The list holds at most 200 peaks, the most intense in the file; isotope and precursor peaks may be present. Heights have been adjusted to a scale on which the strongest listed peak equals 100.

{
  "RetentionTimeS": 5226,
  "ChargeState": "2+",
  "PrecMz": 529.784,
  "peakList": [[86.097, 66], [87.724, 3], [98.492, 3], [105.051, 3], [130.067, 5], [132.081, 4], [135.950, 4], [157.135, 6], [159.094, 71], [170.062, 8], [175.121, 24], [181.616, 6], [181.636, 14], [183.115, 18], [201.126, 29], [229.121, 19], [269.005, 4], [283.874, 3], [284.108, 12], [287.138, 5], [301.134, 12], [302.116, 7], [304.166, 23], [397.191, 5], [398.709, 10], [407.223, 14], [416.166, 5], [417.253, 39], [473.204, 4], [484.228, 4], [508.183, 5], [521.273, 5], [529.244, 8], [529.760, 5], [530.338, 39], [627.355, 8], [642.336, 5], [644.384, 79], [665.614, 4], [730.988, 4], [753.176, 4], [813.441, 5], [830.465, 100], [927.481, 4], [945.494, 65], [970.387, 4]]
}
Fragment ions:
86.097,imm(L/I)
159.094,imm(W)
175.121,y1
201.126,a2
229.121,b2
287.138,y2-NH3
301.134,internal WN
302.116,internal DW
304.166,y2
397.191,b3-H2O
407.223,y6-NH3 2+
416.166,internal DWN
417.253,y3
627.355,y5-NH3
642.336,b5
644.384,y5
813.441,y6-NH3
830.465,y6
927.481,y7-H2O
945.494,y7
Proposed peptide: LDWNLIER (almost certain, 99%)
Modifications: none | Molecular formula: C48H75N13O14 | Matched intensity: 76% | Backbone bonds with an ion: 6 of 7 | Neutral mass: 1057.553 Da

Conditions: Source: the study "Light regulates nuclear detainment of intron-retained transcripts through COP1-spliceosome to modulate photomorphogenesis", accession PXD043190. Source species: Arabidopsis thaliana. Sample details: genotype: DCS1 overexpression (YFP tag); treatment: immunoprecipitation bait DCS1 (YFP tag). The peptides result from digestion with trypsin. Precursors were fragmented using HCD; instrument: Orbitrap Fusion.